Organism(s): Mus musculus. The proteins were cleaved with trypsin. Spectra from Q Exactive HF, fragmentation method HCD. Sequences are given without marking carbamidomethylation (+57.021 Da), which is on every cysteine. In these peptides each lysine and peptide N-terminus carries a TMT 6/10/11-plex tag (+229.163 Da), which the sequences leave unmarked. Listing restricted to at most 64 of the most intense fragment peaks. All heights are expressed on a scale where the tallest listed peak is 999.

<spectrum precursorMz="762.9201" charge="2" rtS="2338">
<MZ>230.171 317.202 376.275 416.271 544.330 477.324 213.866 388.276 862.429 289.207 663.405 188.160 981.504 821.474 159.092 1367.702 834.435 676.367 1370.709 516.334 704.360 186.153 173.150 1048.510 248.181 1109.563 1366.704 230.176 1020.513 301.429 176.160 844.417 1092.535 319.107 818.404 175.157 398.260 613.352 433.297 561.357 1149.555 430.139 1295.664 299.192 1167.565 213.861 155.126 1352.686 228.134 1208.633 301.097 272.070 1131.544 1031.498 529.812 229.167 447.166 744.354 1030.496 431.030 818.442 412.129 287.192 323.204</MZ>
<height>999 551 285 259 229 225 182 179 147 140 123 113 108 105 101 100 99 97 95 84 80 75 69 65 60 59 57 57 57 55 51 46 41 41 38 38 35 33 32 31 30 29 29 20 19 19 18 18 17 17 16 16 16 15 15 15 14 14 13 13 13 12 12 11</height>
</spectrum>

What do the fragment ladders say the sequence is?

From precursor m/z 762.9201 and charge 2+, the neutral mass comes to 1523.826 Da.

Start at 19.018 (water plus a proton) and follow the y series from the C-terminus:
y1 376.275: +357.257 = K(+229.16)
y2 477.324: +101.049 = T
y3 663.405: +186.081 = W
y5 821.474: +158.069 = perhaps A + S, or G + T (order unknown)
y6 981.504: +160.030 = C(+57.02)
y7 1109.563: +128.059 = Q
y8 1208.633: +99.070 = V
Spacing between the final y ion and MH+: 316.20 = S with the terminal +229.16

b series, read from the N-terminus, starting from a proton (1.007):
b1 317.202: +316.195 = S with the terminal +229.16
b2 416.271: +99.069 = V
b3 544.330: +128.059 = Q
b4 704.360: +160.030 = C(+57.02)
b6 862.429: +158.069 = perhaps A + S, or G + T (order unknown)
b7 1048.510: +186.081 = W
b8 1149.555: +101.045 = T
Whole peptide (MH+, less water) minus the last b ion: 357.27 = K(+229.16)

Result: SVQC[gap 158.069]WTK, incomplete where a mass is shown.

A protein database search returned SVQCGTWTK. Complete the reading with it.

GT accounts for the 158.069 gap (calc. 158.069).
Calculated mass 1523.817 Da; observed 1523.826 Da.

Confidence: 0.99
Interpreted peaks:
376.275 y(1) +K
477.324 y(2) +T
663.405 y(3) +W
821.474 y(5) +GT
981.504 y(6) +C
1109.563 y(7) +Q
1208.633 y(8) +V
317.202 b(1) +S
416.271 b(2) +V
544.330 b(3) +Q
704.360 b(4) +C
862.429 b(6) +GT
1048.510 b(7) +W
1149.555 b(8) +T
1092.535 y(7)-17
398.260 b(2)-18
744.354 b(5)-17
844.417 b(6)-18
1030.496 b(7)-18
1131.544 b(8)-18
289.207 a(1)
388.276 a(2)
516.334 a(3)
676.367 a(4)
834.435 a(6)
1020.513 a(7)
228.134 internal VQ
301.097 internal CGT-18
319.107 internal CGT
447.166 internal QCGT
159.092 imm(W)
230.171 cleaved tag
1031.498 b(7)-18 M+1